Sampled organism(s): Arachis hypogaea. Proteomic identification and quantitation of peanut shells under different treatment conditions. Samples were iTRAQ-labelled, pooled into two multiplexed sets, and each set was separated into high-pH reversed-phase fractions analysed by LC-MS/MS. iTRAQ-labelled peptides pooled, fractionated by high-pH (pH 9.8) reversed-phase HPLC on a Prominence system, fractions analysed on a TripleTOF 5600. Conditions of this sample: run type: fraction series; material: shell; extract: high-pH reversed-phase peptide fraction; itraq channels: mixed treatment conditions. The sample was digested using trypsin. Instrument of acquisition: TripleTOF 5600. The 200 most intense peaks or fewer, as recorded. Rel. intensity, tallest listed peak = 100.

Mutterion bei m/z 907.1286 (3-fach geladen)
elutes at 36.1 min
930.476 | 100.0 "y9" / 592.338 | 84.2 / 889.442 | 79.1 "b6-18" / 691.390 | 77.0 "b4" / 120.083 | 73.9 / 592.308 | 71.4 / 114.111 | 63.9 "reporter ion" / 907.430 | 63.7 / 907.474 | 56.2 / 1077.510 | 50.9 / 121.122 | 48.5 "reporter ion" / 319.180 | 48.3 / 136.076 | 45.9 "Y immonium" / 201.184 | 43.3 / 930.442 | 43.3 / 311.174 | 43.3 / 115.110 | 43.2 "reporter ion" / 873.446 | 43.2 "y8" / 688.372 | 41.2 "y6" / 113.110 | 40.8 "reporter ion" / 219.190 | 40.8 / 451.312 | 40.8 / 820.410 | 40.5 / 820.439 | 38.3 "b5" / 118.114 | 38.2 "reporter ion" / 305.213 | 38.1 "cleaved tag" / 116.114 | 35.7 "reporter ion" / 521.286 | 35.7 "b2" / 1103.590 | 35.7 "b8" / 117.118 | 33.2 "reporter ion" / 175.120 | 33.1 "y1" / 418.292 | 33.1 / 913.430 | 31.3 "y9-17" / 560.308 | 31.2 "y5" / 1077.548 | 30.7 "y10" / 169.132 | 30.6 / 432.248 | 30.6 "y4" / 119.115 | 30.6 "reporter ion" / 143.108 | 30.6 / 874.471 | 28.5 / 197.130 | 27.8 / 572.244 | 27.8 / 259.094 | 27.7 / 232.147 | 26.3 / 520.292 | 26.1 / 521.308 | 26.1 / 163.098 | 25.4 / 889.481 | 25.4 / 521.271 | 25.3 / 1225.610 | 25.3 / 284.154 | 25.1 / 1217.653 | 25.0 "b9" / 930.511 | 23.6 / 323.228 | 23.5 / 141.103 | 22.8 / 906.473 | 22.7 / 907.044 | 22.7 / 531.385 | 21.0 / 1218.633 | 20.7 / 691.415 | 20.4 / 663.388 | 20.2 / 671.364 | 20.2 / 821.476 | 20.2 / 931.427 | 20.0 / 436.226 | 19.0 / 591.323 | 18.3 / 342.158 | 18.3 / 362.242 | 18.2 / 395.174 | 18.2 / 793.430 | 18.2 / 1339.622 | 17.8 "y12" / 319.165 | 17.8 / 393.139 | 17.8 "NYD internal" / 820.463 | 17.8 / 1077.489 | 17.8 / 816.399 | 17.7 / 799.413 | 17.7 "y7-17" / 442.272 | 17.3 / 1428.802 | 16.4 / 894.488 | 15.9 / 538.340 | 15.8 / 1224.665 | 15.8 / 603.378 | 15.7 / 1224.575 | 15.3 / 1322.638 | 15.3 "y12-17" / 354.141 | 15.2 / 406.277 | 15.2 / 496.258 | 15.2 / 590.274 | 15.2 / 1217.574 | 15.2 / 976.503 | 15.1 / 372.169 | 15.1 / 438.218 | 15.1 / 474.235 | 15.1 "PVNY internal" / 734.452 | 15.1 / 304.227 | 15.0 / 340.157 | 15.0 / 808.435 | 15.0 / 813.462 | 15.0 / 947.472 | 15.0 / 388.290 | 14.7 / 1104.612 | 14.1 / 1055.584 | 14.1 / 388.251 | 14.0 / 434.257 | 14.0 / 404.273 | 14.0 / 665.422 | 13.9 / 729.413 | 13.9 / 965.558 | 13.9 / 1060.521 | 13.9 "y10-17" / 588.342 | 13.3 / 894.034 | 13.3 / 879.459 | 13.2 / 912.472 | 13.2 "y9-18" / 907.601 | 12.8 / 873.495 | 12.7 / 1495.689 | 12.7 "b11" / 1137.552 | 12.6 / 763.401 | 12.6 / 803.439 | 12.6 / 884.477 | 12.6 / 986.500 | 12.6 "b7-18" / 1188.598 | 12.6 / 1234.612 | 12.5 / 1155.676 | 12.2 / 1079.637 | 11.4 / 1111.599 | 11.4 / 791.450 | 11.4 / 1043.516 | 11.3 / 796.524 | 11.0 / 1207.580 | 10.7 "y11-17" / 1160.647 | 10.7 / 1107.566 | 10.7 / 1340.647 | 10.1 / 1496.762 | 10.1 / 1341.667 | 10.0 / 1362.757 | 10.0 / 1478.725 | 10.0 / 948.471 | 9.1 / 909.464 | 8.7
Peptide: (+304.21)-TDAVESPVNYDFFGGQQQLSGR, 99%
Mods: an iTRAQ 8-plex tag on the N-terminus; Elemental formula: C112[13C]7H179N32[15N]O40; Mass error: +16.4 ppm; Explained intensity: 34%; Cleavages seen: 14 of 21; Order not fixed by the main ion series: T1-D2, A3-V4, S6-V8, G15-Q16, L19-G21